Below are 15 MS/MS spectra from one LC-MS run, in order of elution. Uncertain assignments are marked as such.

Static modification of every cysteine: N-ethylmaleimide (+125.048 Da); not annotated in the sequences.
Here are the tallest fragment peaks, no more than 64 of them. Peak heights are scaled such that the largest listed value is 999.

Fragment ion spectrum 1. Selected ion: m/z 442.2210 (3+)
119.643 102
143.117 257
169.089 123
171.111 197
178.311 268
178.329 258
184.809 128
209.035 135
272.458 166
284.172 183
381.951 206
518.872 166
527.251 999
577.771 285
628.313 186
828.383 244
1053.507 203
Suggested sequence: VATPQQ[Deamidated]AQDTHK (60%); alternatively VATPQQAQ[Deamidated]DTHK (15%); alternatively VATPQ[Deamidated]QAQDTHK (5%)
Fragment ions under the best match:
284.172	y2
628.313	y5
828.383	y7
1053.507	y9
527.251	y9++
577.771	y10++
171.111	b2
143.117	a2

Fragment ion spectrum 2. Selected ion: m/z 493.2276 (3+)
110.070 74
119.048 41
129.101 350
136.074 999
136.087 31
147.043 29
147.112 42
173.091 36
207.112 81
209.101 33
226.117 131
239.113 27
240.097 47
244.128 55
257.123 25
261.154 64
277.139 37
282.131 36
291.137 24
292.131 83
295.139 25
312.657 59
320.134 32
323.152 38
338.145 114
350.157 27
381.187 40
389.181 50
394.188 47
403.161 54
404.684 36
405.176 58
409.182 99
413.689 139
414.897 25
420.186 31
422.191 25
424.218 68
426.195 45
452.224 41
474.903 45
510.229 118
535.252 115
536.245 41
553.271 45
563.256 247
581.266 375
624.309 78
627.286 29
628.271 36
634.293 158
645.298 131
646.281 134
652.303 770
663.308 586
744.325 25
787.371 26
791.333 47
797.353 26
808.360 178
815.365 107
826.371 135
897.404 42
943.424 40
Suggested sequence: AEHATAAYQQ[Ammonia-loss]YNK (65%); alternatively AEHATAAYQQYN[Ammonia-loss]K (5%)
Fragment ions under the best match:
147.112	y1
261.154	y2
424.218	y3
535.252	y4
663.308	y5
826.371	y6
413.689	y6++
897.404	y7
338.145	b3
409.182	b4
510.229	b5
581.266	b6
291.137	b6++
652.303	b7
815.365	b8
943.424	b9
129.101	y1-H2O
244.128	y2-NH3
646.281	y5-NH3
405.176	y6-NH3++
320.134	b3-H2O
563.256	b6-H2O
282.131	b6-H2O++
634.293	b7-H2O
797.353	b8-H2O
173.091	a2
381.187	a4
553.271	a6
624.309	a7
787.371	a8
209.101	int(HA)
240.097	int(QQ[Ammonia-loss])
292.131	int(YQ)
403.161	int(YQQ[Ammonia-loss])
110.070	immonium H
136.074	immonium Y

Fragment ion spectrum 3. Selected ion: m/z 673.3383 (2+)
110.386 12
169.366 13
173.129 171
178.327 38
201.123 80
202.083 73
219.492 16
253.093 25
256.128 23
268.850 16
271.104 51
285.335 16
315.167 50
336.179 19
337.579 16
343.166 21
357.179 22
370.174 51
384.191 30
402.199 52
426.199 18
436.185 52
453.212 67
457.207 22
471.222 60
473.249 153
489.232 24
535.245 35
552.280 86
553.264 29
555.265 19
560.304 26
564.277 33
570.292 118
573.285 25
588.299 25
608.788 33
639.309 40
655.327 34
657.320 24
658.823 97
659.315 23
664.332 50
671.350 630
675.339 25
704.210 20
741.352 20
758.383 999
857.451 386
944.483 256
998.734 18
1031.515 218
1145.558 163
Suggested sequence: SLNSSVSPTPNSR (99%)
Fragment ions:
473.249	y4
671.350	y6
336.179	y6++
758.383	y7
857.451	y8
944.483	y9
1031.515	y10
1145.558	y11
573.285	y11++
201.123	b2
315.167	b3
402.199	b4
489.232	b5
588.299	b6
675.339	b7
741.352	y7-NH3
564.277	y11-H2O++
384.191	b4-H2O
471.222	b5-H2O
570.292	b6-H2O
657.320	b7-H2O
173.129	a2
560.304	a6
664.332	prec-H2O++
202.083	int(NS)

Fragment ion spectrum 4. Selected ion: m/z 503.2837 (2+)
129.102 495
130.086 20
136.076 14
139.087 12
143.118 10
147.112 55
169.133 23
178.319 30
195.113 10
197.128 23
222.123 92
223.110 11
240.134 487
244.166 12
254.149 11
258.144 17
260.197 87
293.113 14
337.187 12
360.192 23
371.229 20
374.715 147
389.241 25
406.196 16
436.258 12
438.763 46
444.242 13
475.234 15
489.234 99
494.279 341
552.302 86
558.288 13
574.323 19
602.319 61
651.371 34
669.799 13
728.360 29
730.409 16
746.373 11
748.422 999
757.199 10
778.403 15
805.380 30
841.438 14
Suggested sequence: EKPVYELK (99%)
Fragment ions:
147.112	y1
260.197	y2
389.241	y3
552.302	y4
651.371	y5
748.422	y6
374.715	y6++
438.763	y7++
258.144	b2
746.373	b6
129.102	y1-H2O
130.086	y1-NH3
371.229	y3-H2O
730.409	y6-H2O
240.134	b2-H2O
337.187	b3-H2O
436.258	b4-H2O
728.360	b6-H2O
841.438	b7-H2O
494.279	prec-H2O++
169.133	int(PV-CO)
197.128	int(PV)
293.113	int(YE)
360.192	int(PVY)
406.196	int(YEL)
489.234	int(PVYE)
602.319	int(PVYEL)
136.076	immonium Y

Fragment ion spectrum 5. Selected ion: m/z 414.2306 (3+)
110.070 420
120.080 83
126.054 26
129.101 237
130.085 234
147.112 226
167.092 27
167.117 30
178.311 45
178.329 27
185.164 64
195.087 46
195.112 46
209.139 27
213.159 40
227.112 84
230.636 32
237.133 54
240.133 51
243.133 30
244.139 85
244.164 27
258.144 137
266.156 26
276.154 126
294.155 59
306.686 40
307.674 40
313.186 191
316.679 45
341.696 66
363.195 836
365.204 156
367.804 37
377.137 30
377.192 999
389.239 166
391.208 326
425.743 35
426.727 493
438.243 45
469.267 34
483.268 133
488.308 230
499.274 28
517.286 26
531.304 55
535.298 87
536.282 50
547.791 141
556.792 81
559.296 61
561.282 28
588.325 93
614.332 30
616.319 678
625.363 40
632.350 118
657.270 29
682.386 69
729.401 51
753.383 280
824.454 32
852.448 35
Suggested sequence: SRFPAGHVIEK (99%)
Fragment ions:
147.112	y1
276.154	y2
389.239	y3
488.308	y4
625.363	y5
313.186	y5++
682.386	y6
341.696	y6++
425.743	y8++
499.274	y9++
244.139	b2
391.208	b3
559.296	b5
616.319	b6
753.383	b7
377.192	b7++
852.448	b8
426.727	b8++
483.268	b9++
547.791	b10++
129.101	y1-H2O
130.085	y1-NH3
258.144	y2-H2O
227.112	b2-NH3
531.304	a5
588.325	a6
824.454	a8
167.092	int(GH-CO)
185.164	int(VI-CO)
195.087	int(GH)
209.139	int(HV-CO)
213.159	int(VI)
237.133	int(HV)
243.133	int(IE)
294.155	int(GHV)
110.070	immonium H
120.080	immonium F

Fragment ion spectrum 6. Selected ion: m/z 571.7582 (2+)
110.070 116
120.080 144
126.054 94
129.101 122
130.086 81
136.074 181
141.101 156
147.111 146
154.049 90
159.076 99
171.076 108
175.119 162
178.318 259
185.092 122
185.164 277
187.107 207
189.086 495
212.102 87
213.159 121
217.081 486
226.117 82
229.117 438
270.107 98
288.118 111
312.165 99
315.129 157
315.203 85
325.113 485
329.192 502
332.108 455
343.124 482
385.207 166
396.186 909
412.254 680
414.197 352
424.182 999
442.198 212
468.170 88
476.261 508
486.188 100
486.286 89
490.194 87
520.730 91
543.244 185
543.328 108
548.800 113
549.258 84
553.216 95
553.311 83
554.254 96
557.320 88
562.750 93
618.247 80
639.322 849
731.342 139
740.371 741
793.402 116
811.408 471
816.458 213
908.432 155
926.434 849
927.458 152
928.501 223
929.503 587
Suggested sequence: SEDATYFPGR (99%)
Fragment ions:
175.119	y1
329.192	y3
476.261	y4
639.322	y5
740.371	y6
811.408	y7
926.434	y8
217.081	b2
332.108	b3
312.165	y3-NH3
793.402	y7-H2O
908.432	y8-H2O
189.086	a2
562.750	prec-H2O++
270.107	int(DAT-H2O)
288.118	int(DAT)
120.080	immonium F
136.074	immonium Y

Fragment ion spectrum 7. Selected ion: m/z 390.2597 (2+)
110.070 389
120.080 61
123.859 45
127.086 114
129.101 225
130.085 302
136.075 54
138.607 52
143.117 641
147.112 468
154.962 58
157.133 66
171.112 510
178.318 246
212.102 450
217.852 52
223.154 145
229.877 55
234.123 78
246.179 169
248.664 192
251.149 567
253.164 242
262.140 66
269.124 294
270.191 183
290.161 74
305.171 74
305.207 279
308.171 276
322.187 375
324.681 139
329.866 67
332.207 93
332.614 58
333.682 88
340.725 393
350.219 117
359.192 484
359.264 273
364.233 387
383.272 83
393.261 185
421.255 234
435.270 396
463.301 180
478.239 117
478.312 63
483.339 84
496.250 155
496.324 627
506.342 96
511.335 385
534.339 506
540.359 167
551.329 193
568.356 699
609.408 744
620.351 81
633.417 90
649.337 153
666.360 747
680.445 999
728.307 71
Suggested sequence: VAIHLVK (99%)
Fragment ions:
147.112	y1
246.179	y2
359.264	y3
496.324	y4
248.664	y4++
609.408	y5
305.207	y5++
680.445	y6
340.725	y6++
171.112	b2
421.255	b4
534.339	b5
633.417	b6
129.101	y1-H2O
130.085	y1-NH3
478.312	y4-H2O
332.207	y6-NH3++
143.117	a2
393.261	a4
506.342	a5
223.154	int(IH-CO)
251.149	int(IH)
322.187	int(AIH)
350.219	int(HLV)
364.233	int(IHL)
435.270	int(AIHL)
463.301	int(IHLV)
110.070	immonium H

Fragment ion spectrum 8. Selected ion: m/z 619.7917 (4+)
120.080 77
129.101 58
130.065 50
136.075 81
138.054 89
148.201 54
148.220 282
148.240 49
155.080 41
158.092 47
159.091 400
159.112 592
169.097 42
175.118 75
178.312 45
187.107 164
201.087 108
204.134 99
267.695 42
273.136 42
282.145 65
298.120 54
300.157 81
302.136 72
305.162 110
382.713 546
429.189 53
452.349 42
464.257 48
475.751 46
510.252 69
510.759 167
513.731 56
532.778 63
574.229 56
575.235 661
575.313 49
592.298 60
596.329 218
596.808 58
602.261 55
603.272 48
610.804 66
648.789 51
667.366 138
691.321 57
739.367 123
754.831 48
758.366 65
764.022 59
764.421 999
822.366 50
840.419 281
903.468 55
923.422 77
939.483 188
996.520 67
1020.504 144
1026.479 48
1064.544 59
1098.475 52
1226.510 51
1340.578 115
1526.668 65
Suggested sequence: SVDSGPGHSFGGAGAGAGGWPAGGVHAR (90%)
Fragment ions:
175.118	y1
596.329	y6
667.366	y7
764.421	y8
382.713	y8++
475.751	y9++
1064.544	y11
532.778	y11++
596.808	y13++
764.022	y26+++
187.107	b2
302.136	b3
1526.668	b19
158.092	y1-NH3
169.097	b2-H2O
754.831	b19-H2O++
159.112	a2
429.189	int(GHSF)
120.080	immonium F
159.091	immonium W

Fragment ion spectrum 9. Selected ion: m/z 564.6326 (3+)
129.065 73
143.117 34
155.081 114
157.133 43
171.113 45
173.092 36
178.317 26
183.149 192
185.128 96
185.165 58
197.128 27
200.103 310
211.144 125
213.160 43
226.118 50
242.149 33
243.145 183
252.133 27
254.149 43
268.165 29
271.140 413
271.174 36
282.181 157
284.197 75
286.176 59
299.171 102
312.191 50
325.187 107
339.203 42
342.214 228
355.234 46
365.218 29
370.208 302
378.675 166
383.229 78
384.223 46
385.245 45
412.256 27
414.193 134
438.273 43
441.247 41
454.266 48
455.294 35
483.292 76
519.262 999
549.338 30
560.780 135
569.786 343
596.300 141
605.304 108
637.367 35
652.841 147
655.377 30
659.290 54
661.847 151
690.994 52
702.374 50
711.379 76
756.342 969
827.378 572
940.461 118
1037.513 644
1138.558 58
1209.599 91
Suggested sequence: AGAAVIATPIAPYD[Dehydrated]HSR (50%); alternatively AGAAVIATPIAPYDHS[Dehydrated]R (40%)
Fragment ions under the best match:
659.290	y5
756.342	y6
378.675	y6++
827.378	y7
414.193	y7++
940.461	y8
1037.513	y9
519.262	y9++
1138.558	y10
569.786	y10++
1209.599	y11
605.304	y11++
661.847	y12++
711.379	y13++
129.065	b2
200.103	b3
271.140	b4
370.208	b5
483.292	b6
655.377	b8
560.780	y10-H2O++
596.300	y11-H2O++
652.841	y12-H2O++
702.374	y13-H2O++
637.367	b8-H2O
243.145	a4
342.214	a5
455.294	a6
143.117	int(AV-CO)
155.081	int(AT-H2O)
157.133	int(IA-CO)
171.113	int(AV)
173.092	int(AT)
183.149	int(PI-CO)
185.128	int(IA)
185.165	int(VI-CO)
211.144	int(PI)
213.160	int(VI)
242.149	int(AAV)
268.165	int(IAT-H2O)
282.181	int(PIA)
284.197	int(AVI)
286.176	int(IAT)
299.171	int(GAAV)
312.191	int(TPI)
355.234	int(AAVI)
383.229	int(IATP)
385.245	int(VIAT)

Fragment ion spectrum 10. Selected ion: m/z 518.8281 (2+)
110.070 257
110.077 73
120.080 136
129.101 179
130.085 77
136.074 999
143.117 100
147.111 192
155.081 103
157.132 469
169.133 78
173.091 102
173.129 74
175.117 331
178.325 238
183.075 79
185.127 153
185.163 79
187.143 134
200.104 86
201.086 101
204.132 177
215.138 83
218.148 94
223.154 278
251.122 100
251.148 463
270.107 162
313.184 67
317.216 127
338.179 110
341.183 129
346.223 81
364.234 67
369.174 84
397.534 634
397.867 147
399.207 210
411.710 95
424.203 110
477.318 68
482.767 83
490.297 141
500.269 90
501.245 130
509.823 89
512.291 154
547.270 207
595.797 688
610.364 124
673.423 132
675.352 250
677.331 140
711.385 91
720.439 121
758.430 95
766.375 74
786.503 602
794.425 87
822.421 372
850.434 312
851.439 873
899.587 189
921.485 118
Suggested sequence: HLLIGSVIGK (99%)
Fragment ions:
147.111	y1
204.132	y2
317.216	y3
673.423	y7
786.503	y8
899.587	y9
251.148	b2
364.234	b3
477.318	b4
720.439	b7
129.101	y1-H2O
130.085	y1-NH3
346.223	b3-H2O
223.154	a2
509.823	prec-H2O++
110.070	immonium H

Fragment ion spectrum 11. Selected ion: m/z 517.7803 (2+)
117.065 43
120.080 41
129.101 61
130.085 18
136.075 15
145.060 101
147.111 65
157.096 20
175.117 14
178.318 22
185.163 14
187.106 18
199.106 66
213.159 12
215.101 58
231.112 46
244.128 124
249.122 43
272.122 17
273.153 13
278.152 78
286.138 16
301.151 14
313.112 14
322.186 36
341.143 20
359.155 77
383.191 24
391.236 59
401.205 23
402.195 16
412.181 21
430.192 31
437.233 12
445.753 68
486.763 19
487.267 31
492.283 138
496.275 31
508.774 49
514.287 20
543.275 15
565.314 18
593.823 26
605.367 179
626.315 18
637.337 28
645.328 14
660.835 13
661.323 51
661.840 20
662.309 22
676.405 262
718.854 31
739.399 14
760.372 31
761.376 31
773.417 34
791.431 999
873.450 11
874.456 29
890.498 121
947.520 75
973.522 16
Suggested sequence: SGVDALTLMK (99%)
Fragment ions:
147.111	y1
278.152	y2
391.236	y3
492.283	y4
605.367	y5
676.405	y6
791.431	y7
890.498	y8
445.753	y8++
947.520	y9
145.060	b2
244.128	b3
359.155	b4
430.192	b5
543.275	b6
129.101	y1-H2O
130.085	y1-NH3
773.417	y7-H2O
341.143	b4-H2O
412.181	b5-H2O
626.315	b7-H2O
739.399	b8-H2O
117.065	a2
402.195	a5
508.774	prec-H2O++
157.096	int(GV)
187.106	int(VD-CO)
215.101	int(VD)
272.122	int(GVD)
286.138	int(VDA)

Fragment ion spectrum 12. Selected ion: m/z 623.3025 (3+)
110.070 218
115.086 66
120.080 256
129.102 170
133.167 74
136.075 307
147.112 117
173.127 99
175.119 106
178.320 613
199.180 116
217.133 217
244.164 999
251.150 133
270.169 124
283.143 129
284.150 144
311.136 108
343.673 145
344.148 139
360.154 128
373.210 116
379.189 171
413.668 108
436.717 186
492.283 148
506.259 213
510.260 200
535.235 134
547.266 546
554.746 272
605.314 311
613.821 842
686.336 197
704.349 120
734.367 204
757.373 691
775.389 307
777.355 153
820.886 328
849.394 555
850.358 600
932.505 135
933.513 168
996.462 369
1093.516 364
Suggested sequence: AAH[Oxidation]HAISAPFDEVFDPK (35%); alternatively AAHH[Oxidation]AISAPFDEVFDPK (35%)
Fragment ions under the best match:
147.112	y1
244.164	y2
506.259	y4
734.367	y6
849.394	y7
996.462	y8
1093.516	y9
547.266	y9++
704.349	b7
775.389	b8
436.717	b9++
510.260	b10++
129.102	y1-H2O
686.336	b7-H2O
343.673	b7-H2O++
757.373	b8-H2O
379.189	b8-H2O++
115.086	a2
360.154	int(PFD)
110.070	immonium H
120.080	immonium F

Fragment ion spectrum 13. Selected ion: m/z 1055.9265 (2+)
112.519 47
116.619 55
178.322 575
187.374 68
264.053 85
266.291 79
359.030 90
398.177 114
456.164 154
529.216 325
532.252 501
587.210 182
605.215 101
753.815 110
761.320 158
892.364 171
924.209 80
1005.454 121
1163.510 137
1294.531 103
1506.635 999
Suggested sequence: MGGGGGGMPDMSALMNDPEMR (90%)
Fragment ions:
532.252	y4
761.320	y6
892.364	y7
1005.454	y8
1163.510	y10
1506.635	y13
753.815	y13++
605.215	b8
456.164	b7-H2O
587.210	b8-H2O

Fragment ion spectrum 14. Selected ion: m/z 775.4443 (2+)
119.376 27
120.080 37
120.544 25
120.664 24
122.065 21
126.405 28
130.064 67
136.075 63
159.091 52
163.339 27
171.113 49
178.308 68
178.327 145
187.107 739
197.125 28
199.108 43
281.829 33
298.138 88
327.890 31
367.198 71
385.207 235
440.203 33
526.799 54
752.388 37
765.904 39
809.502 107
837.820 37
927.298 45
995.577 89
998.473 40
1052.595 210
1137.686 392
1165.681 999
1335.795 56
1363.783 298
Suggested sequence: RIVAQGALWGIPTPA (90%)
Fragment ions:
187.107	y2
385.207	y4
809.502	b8
995.577	b9
1052.595	b10
526.799	b10++
1165.681	b11
1363.783	b13
367.198	y4-H2O
1137.686	a11
1335.795	a13
171.113	int(VA)
199.108	int(PT)
159.091	immonium W

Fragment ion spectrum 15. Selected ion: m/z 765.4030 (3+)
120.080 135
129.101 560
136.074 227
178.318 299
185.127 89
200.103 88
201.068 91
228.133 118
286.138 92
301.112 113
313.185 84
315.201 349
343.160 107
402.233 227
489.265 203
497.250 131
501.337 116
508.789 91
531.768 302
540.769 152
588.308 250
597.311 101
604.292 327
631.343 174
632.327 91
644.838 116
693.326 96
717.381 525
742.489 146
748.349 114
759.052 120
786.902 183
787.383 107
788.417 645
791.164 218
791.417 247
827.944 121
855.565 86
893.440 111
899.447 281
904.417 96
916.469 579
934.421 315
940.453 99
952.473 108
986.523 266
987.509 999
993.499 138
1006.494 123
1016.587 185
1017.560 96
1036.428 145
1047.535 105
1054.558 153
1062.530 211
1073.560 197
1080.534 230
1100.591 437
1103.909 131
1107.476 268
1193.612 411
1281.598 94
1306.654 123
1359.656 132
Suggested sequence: TAKPPYTYASLIAQAIDSSPAK picked at isotope +1 (90%)
Fragment ions:
315.201	y3
402.233	y4
489.265	y5
604.292	y6
717.381	y7
788.417	y8
916.469	y9
987.509	y10
1100.591	y11
993.499	b9
497.250	b9++
1080.534	b10
540.769	b10++
1193.612	b11
597.311	b11++
129.101	y1-H2O
899.447	y9-NH3
1062.530	b10-H2O
531.768	b10-H2O++
588.308	b11-H2O++
185.127	int(IA)
200.103	int(AQ)
313.185	int(IAQ)
343.160	int(SSPA)
693.326	int(PPYTYA)
136.074	immonium Y

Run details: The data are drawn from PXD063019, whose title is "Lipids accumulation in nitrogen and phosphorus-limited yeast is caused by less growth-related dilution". Species listed for the study: Yarrowia lipolytica and Rhodotorula toruloides. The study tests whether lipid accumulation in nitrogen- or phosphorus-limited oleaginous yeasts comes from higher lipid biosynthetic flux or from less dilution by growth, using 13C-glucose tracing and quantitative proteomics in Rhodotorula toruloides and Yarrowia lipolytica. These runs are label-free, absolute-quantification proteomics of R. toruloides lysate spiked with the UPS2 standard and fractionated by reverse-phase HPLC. Experimental condition: strain: IFO0880; material: cells; method: label-free data-dependent acquisition, Orbitrap Fusion Lumos. The proteins were cleaved with trypsin. The peptide ions were fragmented by HCD.